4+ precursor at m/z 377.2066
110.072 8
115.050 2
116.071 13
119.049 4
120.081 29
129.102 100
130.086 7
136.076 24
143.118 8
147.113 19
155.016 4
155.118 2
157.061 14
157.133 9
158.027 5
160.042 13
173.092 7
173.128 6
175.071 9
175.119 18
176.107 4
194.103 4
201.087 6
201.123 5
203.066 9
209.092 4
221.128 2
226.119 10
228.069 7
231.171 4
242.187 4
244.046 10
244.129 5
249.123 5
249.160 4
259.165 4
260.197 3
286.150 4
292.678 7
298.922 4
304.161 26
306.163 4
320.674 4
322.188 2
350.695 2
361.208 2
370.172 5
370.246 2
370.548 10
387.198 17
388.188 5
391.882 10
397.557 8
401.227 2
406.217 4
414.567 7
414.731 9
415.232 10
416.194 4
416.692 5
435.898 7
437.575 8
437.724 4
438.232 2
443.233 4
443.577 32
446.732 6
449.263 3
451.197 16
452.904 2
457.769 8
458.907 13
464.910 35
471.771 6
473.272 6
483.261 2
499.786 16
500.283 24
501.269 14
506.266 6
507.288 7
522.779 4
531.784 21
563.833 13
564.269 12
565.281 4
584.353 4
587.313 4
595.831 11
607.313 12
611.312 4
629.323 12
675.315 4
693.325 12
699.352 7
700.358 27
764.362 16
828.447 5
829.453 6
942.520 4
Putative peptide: LSDKGLKAELM(ox)ER
Match confidence: 99%
Other possibilities: none found
Chemical formula: C63H112N18O22S
Error: +3.6 ppm
Explained intensity: 38%
From protein: Heterogeneous nuclear ribonucleoprotein U (HNRNPU, Q00839)
Organism: Homo sapiens
Neutral mass: 1504.797 Da
Stretches of unproven order: none
Ion assignments: {"173.128": "a2", "175.119": "y1", "201.123": "b2", "286.150": "y2-H2O", "304.161": "y2", "361.208": "prec-CH4SO(4+)", "370.246": "internal GLKA", "387.198": "y3-CH4SO", "397.557": "y10(3+)", "414.731": "y7-CH4SO(2+)", "435.898": "y11(3+)", "437.724": "y7-H2O(2+)", "446.732": "y7(2+)", "451.197": "y3", "464.910": "y12(3+)", "471.771": "b9(2+)", "473.272": "a5", "483.261": "b5-H2O", "499.786": "y9-CH4SO(2+)", "500.283": "y4-CH4SO", "501.269": "b5", "522.779": "y9-H2O(2+)", "531.784": "y9(2+)", "563.833": "y10-CH4SO(2+)", "587.313": "y10-NH3(2+)", "595.831": "y10(2+)", "629.323": "y5-CH4SO", "675.315": "y5-H2O", "693.325": "y5", "700.358": "y6-CH4SO", "764.362": "y6", "942.520": "b9"}

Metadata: Sample organism: Homo sapiens. Experimental condition: strain: HEK293T; material: cells. The protease here was trypsin. Method used for fragmentation: HCD.